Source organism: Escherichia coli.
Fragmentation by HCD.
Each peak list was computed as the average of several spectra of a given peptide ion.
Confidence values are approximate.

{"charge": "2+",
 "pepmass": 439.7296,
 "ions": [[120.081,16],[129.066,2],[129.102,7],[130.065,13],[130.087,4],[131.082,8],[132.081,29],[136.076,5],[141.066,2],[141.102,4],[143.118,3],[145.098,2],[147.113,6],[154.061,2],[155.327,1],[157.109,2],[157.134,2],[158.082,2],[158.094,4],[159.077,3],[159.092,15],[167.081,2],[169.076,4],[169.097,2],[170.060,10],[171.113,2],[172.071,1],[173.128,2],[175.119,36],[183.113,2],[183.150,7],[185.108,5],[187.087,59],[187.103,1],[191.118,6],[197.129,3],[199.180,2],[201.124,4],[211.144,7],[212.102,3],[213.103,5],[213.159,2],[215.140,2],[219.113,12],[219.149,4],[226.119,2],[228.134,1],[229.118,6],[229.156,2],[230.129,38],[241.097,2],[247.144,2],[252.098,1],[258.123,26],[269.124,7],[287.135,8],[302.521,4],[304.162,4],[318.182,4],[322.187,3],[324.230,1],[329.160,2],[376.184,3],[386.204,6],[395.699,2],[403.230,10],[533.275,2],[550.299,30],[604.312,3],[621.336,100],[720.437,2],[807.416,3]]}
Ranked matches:
- AWAFVER: 0.99
PTMs: none
Calculated mass: 877.4446 Da
Matched intensity: 59%
Backbone bonds with an ion: 6 of 6
Source protein: Hydrogenase-1 large chain (hyaB, P0ACD8)
Interpreted peaks: 120.081 = F immonium, 157.109 = y1-H2O, 158.094 = y1-NH3, 159.092 = W immonium, 175.119 = y1, 191.118 = internal-AF-CO, 201.124 = internal-VE-CO, 219.113 = internal-AF, 219.149 = internal-FV-CO, 229.118 = internal-VE, 230.129 = a2, 247.144 = internal-FV, 258.123 = b2, 287.135 = y2-NH3, 304.162 = y2, 318.182 = internal-AFV, 329.160 = b3, 376.184 = internal-FVE, 386.204 = y3-NH3, 395.699 = y6-NH3^2+, 403.230 = y3, 533.275 = y4-NH3, 550.299 = y4, 604.312 = y5-NH3, 621.336 = y5, 807.416 = y6